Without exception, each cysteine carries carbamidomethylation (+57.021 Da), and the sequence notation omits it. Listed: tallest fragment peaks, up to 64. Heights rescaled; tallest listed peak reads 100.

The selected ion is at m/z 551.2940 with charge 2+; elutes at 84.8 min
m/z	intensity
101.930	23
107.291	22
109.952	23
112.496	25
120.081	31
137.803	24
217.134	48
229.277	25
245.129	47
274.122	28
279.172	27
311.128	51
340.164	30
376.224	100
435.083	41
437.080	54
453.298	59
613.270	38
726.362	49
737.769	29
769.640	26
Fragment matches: y2 = 279.172, y3 = 376.224, b2 = 274.122, b7 = 726.362, internal-PGGQ = 340.164, imm F = 120.081
Rank 1: LCPGGQLPFL, good
Mods: only the fixed ones; Monoisotopic mass: 1100.5689 Da; Explained intensity: 33%; From protein: Chloride intracellular channel protein 1 (CLIC1, O00299); Peptide ends: one end was not made by the enzyme; Residues whose order the peaks leave open: L1-C2, P3-L7, F9-L10

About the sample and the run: The specimen is from Homo sapiens. The sample: material: tracheal aspirate; clinical group: intubated premature infant with lung injury. Digested with trypsin. Precursors were fragmented using HCD; instrument: Q Exactive.